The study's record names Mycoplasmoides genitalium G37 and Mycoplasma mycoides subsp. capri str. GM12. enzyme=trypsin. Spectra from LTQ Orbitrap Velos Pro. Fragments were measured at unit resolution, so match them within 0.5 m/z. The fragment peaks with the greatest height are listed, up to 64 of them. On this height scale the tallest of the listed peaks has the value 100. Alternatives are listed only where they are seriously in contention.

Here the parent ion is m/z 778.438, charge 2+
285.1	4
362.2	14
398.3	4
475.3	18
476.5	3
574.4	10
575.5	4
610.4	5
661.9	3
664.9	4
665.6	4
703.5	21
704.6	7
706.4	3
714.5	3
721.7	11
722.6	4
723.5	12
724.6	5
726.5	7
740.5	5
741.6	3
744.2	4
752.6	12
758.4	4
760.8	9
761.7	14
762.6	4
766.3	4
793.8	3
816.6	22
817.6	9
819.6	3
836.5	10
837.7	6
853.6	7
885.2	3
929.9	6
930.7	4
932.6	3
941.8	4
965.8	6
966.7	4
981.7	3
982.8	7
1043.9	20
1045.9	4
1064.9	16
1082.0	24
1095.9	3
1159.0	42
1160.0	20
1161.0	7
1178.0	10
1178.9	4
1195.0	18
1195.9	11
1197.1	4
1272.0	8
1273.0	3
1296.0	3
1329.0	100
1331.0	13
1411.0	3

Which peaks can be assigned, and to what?
362.2 [y3]; 398.3 [b4]; 475.3 [y4]; 476.5 [y4 13C]; 574.4 [y5]; 575.5 [y5 13C]; 610.4 [b6-NH3]; 703.5 [y6]; 704.6 [y6 13C]; 721.7 [y13++]; 723.5 [b7-NH3]; 724.6 [b7-NH3 13C]; 740.5 [b7]; 741.6 [b7 13C]; 816.6 [y7]; 817.6 [y7 13C]; 836.5 [b8-NH3]; 837.7 [b8-NH3 13C]; 853.6 [b8]; 929.9 [y8]; 930.7 [y8 13C]; 965.8 [b9-NH3]; 982.8 [b9]; 1043.9 [y9]; 1064.9 [b10-NH3]; 1082.0 [b10]; 1159.0 [y10]; 1160.0 [y10 13C]; 1195.0 [b11]; 1195.9 [b11 13C]; 1272.0 [y11]; 1273.0 [y11 13C]; 1296.0 [b12]; 1329.0 [y12]

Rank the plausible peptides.
NIGIDNLIEVITNK
Probability: 0.99

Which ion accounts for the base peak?
Ion: y12. m/z: 1329.0. Corresponds to the last 12 residues (GIDNLIEVITNK), charge 1+.

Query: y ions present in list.
y3, y4, y5, y6, y7, y8, y9, y10, y11, y12 and y13.

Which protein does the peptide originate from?
Tetracycline resistance protein (tetM, A0A0B5CT62, Mycoplasmoides gallisepticum), residues 88 to 101.